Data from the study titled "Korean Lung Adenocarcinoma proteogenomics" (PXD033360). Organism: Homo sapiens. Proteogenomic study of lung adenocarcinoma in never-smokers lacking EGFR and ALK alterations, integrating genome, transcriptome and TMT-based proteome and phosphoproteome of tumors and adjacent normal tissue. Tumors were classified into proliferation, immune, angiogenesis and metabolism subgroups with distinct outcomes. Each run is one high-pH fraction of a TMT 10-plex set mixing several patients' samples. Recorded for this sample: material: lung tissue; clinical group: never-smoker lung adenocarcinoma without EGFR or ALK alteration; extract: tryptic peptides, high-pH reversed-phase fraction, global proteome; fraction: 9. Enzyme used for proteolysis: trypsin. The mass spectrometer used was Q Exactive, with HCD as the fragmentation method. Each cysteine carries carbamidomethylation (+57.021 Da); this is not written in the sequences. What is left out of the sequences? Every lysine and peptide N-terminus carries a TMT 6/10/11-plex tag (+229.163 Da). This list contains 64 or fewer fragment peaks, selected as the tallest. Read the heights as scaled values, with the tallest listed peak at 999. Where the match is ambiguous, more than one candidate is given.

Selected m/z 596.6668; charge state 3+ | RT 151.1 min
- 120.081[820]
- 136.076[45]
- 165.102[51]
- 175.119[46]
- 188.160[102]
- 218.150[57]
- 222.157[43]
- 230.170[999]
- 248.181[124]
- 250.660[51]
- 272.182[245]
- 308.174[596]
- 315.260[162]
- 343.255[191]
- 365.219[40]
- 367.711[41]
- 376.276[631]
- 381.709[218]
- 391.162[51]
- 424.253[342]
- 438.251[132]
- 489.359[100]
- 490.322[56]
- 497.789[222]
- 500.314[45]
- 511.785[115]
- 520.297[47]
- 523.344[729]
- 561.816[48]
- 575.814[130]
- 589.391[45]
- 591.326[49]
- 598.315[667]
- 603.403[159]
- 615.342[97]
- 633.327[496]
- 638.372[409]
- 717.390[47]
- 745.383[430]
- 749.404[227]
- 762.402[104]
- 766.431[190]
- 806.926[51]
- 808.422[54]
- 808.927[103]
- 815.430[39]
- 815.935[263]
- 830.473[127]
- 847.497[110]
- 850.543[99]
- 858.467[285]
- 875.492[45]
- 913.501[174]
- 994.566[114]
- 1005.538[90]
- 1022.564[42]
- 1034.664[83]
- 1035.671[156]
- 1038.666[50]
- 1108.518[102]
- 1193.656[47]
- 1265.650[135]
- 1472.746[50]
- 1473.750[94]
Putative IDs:
* NRDFLFQDFK (0.99)
Modifications: only the fixed ones | Theoretical neutral mass: 1786.9772 Da | Intensity explained: 69% | Bonds covered: 8 of 9 | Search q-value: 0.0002 | Protein match: Unconventional myosin-Ig (MYO1G, B0I1T2) | Location: 535-544 | Measured neutral mass: 1786.979 Da | Residues whose order the peaks leave open: N1-R2
Identified fragments:
ion	m/z
F immonium	120.081
intact tag	230.170
b2++	250.660
b3++	308.174
y1	376.276
b4++	381.709
int FQD	391.162
b5++	438.251
b2	500.314
b6++	511.785
y2	523.344
b7++	575.814
b3-NH3	598.315
b3	615.342
b8++	633.327
y3	638.372
b4-NH3	745.383
y4-NH3	749.404
y4	766.431
a5	847.497
b5-NH3	858.467
b5	875.492
y5	913.501
a6	994.566
b6-NH3	1005.538
b6	1022.564
b8	1265.650